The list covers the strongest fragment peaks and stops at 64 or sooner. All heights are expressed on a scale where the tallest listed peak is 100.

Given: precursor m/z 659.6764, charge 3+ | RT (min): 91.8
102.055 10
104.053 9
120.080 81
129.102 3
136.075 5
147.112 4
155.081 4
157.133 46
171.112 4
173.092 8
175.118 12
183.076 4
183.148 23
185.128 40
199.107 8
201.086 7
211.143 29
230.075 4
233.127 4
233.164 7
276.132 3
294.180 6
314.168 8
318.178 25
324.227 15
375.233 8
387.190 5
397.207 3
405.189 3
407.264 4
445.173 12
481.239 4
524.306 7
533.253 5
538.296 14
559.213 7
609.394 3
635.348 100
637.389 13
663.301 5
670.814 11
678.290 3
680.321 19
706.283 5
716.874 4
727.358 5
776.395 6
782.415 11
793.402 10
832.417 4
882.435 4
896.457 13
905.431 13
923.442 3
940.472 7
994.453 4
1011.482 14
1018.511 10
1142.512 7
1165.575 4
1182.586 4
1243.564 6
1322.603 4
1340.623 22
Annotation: immonium E = 102.055, immonium M = 104.053, immonium F = 120.080, immonium Y = 136.075, a2 = 157.133, internal PT-CO = 171.112, y1 = 175.118, internal PI-CO = 183.148, b2 = 185.128, internal PT = 199.107, internal PI = 211.143, internal DN = 230.075, b3 = 314.168, y5^2+ = 318.178, internal PIL = 324.227, y3 = 375.233, internal PTMD = 445.173, b5 = 524.306, y4 = 538.296, internal PTMDN = 559.213, a6 = 609.394, y5 = 635.348, b6 = 637.389, y11^2+ = 670.814, internal PTMDNF = 706.283, y12^2+ = 727.358, y6 = 782.415, y14^2+ = 832.417, y7 = 896.457, y8-NH3 = 994.453, y8 = 1011.482, y10 = 1243.564, y11-H2O = 1322.603, y11 = 1340.623
Ranked matches:
1. ALEPILPTMDNFPYTVR - very high, 99%
Calculated mass: 1976.0077 Da | Error: -0.2 ppm | Intensity explained: 77% | Measured neutral mass: 1976.007 Da | Order taken from the database: A1-L2, P4-I5, T8-M9, T15-V16
Probable co-eluting peptide: EAITEHIELFLFQEEK, charge 3, m/z 659.34; its peaks: y1 = 147.112, b2 = 201.086, y4 = 533.253, y5 = 680.321, y6 = 793.402, b8 = 923.442, y7 = 940.472

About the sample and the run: Derived from Marchantia polymorpha. Conditions of this sample: run type: fraction series; material: thallus with rhizoids; pooled conditions: Tak-1, Tak-2, Mpfer-1, Mpmri-1; extract: strong cation exchange fractionation; fraction: SCX fraction 8. Protease used: trypsin. Note that the data were acquired on Q Exactive Plus with HCD fragmentation.